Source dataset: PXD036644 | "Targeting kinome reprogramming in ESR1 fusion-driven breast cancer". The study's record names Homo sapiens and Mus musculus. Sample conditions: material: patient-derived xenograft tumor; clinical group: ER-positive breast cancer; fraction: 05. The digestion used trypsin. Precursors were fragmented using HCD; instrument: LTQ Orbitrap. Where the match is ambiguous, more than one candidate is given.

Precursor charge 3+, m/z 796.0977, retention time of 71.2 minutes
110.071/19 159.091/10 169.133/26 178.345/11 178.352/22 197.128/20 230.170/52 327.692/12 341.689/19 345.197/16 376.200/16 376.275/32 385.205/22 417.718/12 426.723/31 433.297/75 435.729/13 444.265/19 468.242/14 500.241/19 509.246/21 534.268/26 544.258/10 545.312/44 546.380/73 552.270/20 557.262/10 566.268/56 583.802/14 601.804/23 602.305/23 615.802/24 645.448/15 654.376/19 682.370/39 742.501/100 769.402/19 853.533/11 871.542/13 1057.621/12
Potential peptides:
1. (+229.16)-DVTHSTM(+15.99)NVVWEPVLGK(+229.16) (prob. 99%)
Mods: a TMT 6/10/11-plex tag on the N-terminus, oxidation on M7 and a TMT 6/10/11-plex tag on K17
Elemental formula: C101[13C]8H174N24[15N]2O31S
Explained intensity: 82%
Backbone bonds with an ion: 16 of 16
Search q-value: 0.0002
Species: Mus musculus
Measured neutral mass: 2385.271 Da
Fragment ions:
110.07	imm H
159.09	imm W
169.13	int. PV-CO
197.13	int. PV
230.17	intact tag
341.69	b4++
345.20	b1
376.20	b5-H2O++
376.28	y1
385.21	b5++
426.72	b6-H2O++
433.30	y2
435.73	b6++
444.27	b2
500.24	b7-H2O++
509.25	b7++
545.31	b3
546.38	y3
557.26	b8-H2O++
566.27	b8++
615.80	b9++
645.45	y4
654.38	a4
682.37	b4
742.50	y5
769.40	b5
853.53	y6-H2O
871.54	y6
1057.62	y7